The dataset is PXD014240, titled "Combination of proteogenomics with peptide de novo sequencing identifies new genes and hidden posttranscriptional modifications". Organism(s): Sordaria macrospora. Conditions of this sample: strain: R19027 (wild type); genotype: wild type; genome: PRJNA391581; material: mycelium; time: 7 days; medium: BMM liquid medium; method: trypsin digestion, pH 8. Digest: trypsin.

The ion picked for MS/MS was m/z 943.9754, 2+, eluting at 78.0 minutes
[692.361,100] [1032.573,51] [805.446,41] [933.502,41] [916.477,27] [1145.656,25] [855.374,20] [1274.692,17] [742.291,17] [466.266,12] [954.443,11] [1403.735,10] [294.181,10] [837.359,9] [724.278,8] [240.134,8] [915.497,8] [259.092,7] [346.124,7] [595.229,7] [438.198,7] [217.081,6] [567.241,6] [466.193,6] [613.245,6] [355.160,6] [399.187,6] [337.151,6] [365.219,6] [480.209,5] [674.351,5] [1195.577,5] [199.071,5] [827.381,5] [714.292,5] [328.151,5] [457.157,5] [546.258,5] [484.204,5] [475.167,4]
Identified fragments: {"y2+": 294.18, "y3+": 365.22, "y4+": 466.27, "y6+": 692.36, "y7+": 805.45, "y8+": 933.50, "y9+": 1032.57, "y10+": 1145.66, "y11+": 1274.69, "y12+": 1403.74, "b4+": 355.16, "b5+": 484.20, "b6+": 613.25, "b7+": 742.29, "b8+": 855.37, "b9+": 954.44, "b11+": 1195.58, "y6-H2O+": 674.35, "y8-H2O+": 915.50, "y8-NH3+": 916.48, "b4-H2O+": 337.15, "b5-H2O+": 466.19, "b6-H2O+": 595.23, "b7-H2O+": 724.28, "b8-H2O+": 837.36, "a3+": 240.13, "a7+": 714.29, "a8+": 827.38, "int SE-H2O": 199.07, "int SE": 217.08, "int EE": 259.09, "int PET": 328.15, "int SEE": 346.12, "int PETA": 399.19, "int SEEE": 475.17, "int PETAF": 546.26}
Candidates:
- N(-nh3)GISEEELVQLPETAFK: fair
Measured neutral mass: 1885.936 Da